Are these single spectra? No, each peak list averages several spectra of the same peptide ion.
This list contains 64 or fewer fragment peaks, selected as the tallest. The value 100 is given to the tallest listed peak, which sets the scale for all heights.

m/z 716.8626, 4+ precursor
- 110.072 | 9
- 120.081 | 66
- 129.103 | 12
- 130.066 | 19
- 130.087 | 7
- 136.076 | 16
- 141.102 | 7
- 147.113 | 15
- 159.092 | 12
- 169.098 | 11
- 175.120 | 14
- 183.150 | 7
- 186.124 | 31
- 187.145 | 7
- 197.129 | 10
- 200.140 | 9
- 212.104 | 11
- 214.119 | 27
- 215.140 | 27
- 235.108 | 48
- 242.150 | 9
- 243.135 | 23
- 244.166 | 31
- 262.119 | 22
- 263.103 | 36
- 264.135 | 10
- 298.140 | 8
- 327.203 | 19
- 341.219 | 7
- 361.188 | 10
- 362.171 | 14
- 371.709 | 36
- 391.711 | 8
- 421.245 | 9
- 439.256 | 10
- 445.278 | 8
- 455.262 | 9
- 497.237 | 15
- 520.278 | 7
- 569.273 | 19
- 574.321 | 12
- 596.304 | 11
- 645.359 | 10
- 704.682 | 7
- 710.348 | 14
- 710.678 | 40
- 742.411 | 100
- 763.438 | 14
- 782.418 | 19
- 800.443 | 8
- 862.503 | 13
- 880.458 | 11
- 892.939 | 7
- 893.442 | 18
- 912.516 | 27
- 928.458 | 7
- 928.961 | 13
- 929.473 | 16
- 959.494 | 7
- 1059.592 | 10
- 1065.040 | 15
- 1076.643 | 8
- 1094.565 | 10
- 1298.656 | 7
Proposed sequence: DFVFNIPNSAC(cam)GLFTAEHIDKDLLK
Confidence in the match: 90%
Chemical formula: C130H198N32O39S
Calculated mass: 2863.4215 Da
Order not shown by the fragments: D1-F2, F4-I6, P7-N8, S9-A10, G12-D22
Marked peaks: y1 (147.113), y3 2+ (187.145), y14 2+ (800.443), y15 2+ (880.458), y17 2+ (959.494), y19 2+ (1065.040), b2 (263.103), b3 (362.171), y1-H2O (129.103), y1-NH3 (130.087), a2 (235.108), VFN internal (361.188), imm(H) (110.072), imm(F) (120.081)

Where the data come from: Sampled organism(s): Escherichia coli. The peptide ions were fragmented by HCD.